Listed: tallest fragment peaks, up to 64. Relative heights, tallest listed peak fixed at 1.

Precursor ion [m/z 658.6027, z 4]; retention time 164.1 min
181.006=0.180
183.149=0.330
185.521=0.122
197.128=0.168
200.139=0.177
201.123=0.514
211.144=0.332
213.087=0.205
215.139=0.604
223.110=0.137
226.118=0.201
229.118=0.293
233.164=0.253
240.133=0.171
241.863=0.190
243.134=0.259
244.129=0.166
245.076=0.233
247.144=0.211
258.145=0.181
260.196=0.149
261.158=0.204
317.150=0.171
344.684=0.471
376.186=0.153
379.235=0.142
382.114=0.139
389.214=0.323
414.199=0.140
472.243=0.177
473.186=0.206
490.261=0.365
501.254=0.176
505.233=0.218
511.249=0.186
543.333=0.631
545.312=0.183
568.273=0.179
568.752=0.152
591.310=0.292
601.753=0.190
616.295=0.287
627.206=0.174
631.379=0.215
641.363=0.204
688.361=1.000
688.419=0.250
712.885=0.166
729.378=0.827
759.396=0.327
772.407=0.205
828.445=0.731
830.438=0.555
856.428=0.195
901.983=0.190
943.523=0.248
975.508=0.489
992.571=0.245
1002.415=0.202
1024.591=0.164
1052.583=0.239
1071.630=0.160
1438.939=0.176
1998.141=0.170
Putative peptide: KVEDSGIVFIDEIDKIAAPTTGAGGK (very high, 99%)
Elemental formula: C116H191N29O40 | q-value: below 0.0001 | Protein: ATP-dependent protease ATPase subunit HslU (hslU, Q8KD63) | Location: 286-311
Peak labels: 201.12 internal-VE-CO, 211.14 b2-NH3, 215.14 internal-EI-CO, 229.12 internal-VE, 240.13 internal-AAP, 243.13 internal-EI, 244.13 y3-NH3, 245.08 internal-ED, 247.14 internal-VF, 258.15 internal-SGI, 261.16 y3, 344.68 y8++, 376.19 internal-FID, 389.21 y5, 472.24 b4, 473.19 internal-DEID, 490.26 y6, 505.23 internal-FIDE, 591.31 y7, 616.30 b6, 641.36 y14-H2O++, 688.36 y8, 729.38 b7, 759.40 y9, 772.41 y16++, 828.45 b8, 830.44 y10, 943.52 y11, 975.51 b9, 1071.63 y12

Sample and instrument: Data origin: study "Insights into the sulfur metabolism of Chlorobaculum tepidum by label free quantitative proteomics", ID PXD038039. Source organism: Chlorobaculum tepidum TLS. Sample details: material: whole cell lysate; time: 20 hours post incubation. The proteins were cleaved with trypsin. The fragmentation method was HCD.